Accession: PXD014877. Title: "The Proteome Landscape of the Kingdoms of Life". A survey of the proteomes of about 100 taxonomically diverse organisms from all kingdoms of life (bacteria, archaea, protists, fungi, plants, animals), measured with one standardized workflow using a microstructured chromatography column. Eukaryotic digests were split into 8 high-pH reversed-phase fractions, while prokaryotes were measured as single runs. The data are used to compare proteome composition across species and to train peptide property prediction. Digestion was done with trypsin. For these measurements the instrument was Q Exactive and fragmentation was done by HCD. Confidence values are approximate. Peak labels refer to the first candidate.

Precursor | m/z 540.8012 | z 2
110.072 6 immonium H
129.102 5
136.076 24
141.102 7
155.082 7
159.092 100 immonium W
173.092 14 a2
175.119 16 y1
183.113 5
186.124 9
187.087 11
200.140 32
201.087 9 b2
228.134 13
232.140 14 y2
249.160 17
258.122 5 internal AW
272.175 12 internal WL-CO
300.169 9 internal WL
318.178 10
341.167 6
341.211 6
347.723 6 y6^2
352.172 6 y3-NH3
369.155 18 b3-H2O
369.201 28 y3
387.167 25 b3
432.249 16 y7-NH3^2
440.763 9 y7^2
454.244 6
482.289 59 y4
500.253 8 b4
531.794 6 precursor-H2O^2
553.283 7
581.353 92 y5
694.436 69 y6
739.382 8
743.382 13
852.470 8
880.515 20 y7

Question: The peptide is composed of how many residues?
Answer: Peptide length = 9 residues.

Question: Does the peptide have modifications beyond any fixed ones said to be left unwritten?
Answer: No, nothing to report.

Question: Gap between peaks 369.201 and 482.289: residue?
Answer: For a gap of 113.088, the match is leucine or isoleucine (L/I), with residue mass 113.084.

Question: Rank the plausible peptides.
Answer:
1. EAWLVIHGR, 0.99

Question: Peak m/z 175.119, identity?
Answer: Ion: y1. m/z: 175.119. Corresponds to the last residue (R), charge 1+.

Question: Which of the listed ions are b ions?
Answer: b2, b3 and b4.